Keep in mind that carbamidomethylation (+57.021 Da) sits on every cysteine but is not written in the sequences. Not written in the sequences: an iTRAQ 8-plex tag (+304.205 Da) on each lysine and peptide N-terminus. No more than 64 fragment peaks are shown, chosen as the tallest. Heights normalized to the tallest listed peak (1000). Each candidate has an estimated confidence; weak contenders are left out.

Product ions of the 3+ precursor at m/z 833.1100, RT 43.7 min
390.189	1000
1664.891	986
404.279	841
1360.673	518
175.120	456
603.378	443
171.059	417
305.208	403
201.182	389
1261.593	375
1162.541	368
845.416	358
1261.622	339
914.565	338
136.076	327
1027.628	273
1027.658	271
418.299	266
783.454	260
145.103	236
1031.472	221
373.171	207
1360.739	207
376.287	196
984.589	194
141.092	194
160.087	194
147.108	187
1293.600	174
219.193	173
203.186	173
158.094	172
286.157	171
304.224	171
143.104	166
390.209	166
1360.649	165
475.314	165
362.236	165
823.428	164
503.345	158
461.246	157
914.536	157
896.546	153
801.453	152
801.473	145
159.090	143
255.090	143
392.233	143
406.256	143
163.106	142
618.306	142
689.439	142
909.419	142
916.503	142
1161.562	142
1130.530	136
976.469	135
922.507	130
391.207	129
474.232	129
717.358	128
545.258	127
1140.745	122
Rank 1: IGQPTLLLYVDAGAETM(+15.99)TQR
P(correct): 90%
Also possible: none in contention
Mods: oxidation on M17 | Calculated mass: 2496.3201 Da | Precursor error: -4.8 ppm | Share of listed intensity explained: 25% | Taxon: Mus musculus | Measured neutral mass: 2496.308 Da
Peak labels:
* 175.120 = y1
* 603.378 = b3
* 845.416 = y8-CH4SO
* 914.565 = b6
* 136.076 = imm Y
* 1027.658 = b7
* 418.299 = b1
* 783.454 = b5-H2O
* 158.094 = y1-NH3
* 286.157 = y2-NH3
* 475.314 = b2
* 896.546 = b6-H2O
* 801.473 = b5
* 909.419 = y8
* 717.358 = y6-CH4SO
* 1140.745 = b8

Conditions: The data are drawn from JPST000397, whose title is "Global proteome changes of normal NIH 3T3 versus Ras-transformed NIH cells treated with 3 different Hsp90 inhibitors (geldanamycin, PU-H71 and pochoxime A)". The sample was taken from Mus musculus. The sample: material: cultured fibroblast cells; time: 24 h treatment; medium: DMEM with 10% fetal bovine serum; mixed in run: normal NIH-3T3 and Ras-transformed NIH-3T3 cells treated with vehicle (DMSO), geldanamycin, PU-H71 or pochoxime A. The sample was digested using trypsin. The experiment used TripleTOF 5600 as its mass spectrometer.